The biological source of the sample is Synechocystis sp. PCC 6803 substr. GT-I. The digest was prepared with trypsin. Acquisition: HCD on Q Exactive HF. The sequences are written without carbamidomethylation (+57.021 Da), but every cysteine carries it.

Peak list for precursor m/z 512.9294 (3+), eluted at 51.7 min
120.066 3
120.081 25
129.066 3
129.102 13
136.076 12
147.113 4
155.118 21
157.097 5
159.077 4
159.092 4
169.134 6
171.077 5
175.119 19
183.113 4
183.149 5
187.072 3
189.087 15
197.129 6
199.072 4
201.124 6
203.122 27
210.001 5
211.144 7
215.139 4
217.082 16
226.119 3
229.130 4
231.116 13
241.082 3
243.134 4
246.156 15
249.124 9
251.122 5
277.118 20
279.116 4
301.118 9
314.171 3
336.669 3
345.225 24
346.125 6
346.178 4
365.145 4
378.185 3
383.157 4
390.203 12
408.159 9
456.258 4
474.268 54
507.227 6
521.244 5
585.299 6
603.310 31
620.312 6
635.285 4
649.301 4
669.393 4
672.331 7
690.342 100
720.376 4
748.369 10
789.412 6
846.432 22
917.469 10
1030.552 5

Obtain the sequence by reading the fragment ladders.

At charge 3+, a precursor m/z of 512.9294 gives a neutral mass of 1535.766 Da.

y ladder from the C-terminus, baseline water + proton = 19.018:
y1 175.119: +156.101 = R
y2 246.156: +71.037 = A
y3 345.225: +99.069 = V
y4 474.268: +129.043 = E
y5 603.310: +129.042 = E
y6 690.342: +87.032 = S
y7 789.412: +99.070 = V
y8 846.432: +57.020 = G
y9 917.469: +71.037 = A
y10 1030.552: +113.083 = L/I
Going from the last y ion to the whole peptide (MH+): 506.22 = residues left unassigned

For the b series, read from the N-terminus and start from a proton (1.007):
b2 231.116: +230.109 = a mass that would fit E + T, or M + V
b3 378.185: +147.069 = F
b4 507.227: +129.042 = E
b5 620.312: +113.085 = L/I
b? 748.369: +128.057 = a mass that would fit Q, or A + G

Reading, N- to C-terminus: {230.109}FELAGVSEEVAR (unresolved stretches are given as masses). Any L could be I.

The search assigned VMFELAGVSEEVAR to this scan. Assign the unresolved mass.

VM accounts for the 230.109 gap (calc. 230.109).
Whole peptide: calculated 1535.765 Da, measured 1535.766.

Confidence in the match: firm, 99%
Labelled peaks: 120.08 [imm(F)]; 129.07 [internal AG]; 129.10 [internal GV-28]; 157.10 [internal GV]; 175.12 [y1]; 189.09 [internal SE-28]; 199.07 [internal SE-18]; 203.12 [a2]; 215.14 [internal EL-28]; 217.08 [internal SE]; 229.13 [y2-17]; 231.12 [b2]; 243.13 [internal EL]; 246.16 [y2]; 249.12 [internal FE-28]; 251.12 [internal MF-28]; 277.12 [internal FE]; 279.12 [internal MF]; 314.17 [internal ELA]; 336.67 [y6-18^2]; 345.23 [y3]; 346.13 [internal SEE]; 378.19 [b3]; 390.20 [internal FEL]; 408.16 [internal MFE]; 456.26 [y4-18]; 474.27 [y4]; 507.23 [b4]; 521.24 [internal MFEL]; 585.30 [y5-18]; 603.31 [y5]; 620.31 [b5]; 672.33 [y6-18]; 690.34 [y6]; 720.38 [a7]; 748.37 [b7]; 789.41 [y7]; 846.43 [y8]; 917.47 [y9]; 1030.55 [y10]